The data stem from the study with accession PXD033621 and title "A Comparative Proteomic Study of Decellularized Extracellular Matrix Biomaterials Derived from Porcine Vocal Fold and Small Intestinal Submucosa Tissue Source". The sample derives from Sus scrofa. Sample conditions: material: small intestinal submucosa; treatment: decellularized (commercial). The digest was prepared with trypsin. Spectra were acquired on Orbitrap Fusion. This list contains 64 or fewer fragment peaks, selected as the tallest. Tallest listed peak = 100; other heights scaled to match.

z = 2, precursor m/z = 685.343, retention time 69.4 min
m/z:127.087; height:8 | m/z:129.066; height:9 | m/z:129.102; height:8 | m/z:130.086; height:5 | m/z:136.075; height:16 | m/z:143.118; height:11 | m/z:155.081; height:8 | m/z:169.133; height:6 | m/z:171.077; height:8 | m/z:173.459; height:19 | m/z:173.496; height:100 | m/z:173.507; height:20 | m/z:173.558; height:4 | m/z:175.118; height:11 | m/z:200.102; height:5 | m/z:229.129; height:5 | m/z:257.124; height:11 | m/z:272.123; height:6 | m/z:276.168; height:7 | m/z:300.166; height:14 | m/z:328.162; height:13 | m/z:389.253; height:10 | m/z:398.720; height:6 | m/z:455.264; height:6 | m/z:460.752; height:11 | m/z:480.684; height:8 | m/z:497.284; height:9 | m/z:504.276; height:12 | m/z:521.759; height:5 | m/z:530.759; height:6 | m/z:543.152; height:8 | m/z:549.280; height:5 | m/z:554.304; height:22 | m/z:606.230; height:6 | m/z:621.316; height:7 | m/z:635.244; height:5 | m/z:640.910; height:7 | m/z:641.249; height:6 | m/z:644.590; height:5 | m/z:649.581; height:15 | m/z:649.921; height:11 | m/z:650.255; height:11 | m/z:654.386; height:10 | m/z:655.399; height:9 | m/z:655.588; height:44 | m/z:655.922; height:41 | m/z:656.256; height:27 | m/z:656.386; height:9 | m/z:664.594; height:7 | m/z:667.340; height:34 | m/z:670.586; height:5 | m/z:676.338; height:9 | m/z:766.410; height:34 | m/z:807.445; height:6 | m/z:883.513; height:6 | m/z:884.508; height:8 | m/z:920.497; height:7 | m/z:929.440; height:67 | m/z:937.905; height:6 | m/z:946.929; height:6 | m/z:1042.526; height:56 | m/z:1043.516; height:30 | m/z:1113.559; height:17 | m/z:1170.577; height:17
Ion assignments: 129.066: b2 | 136.075: imm Y | 175.118: y1 | 200.102: b3 | 229.129: a4 | 257.124: b4 | 276.168: y2 | 300.166: a5 | 328.162: b5 | 389.253: y3 | 504.276: y4 | 521.759: y8(2+) | 621.316: y11(2+) | 667.340: y5 | 676.338: parent-H2O(2+) | 766.410: y6 | 929.440: y7 | 1042.526: y8 | 1113.559: y9 | 1170.577: y10
Sequence: GAAGALM(+31.99)VYDITR
Assignment confidence: strong
PTMs: dioxidation on M7; Molecular formula: C58H96N16O20S; Intensity explained: 39%; Cleavages seen: 11 of 12; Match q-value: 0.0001; Precursor neutral mass: 1368.671 Da; Order not shown by the fragments: G1-A2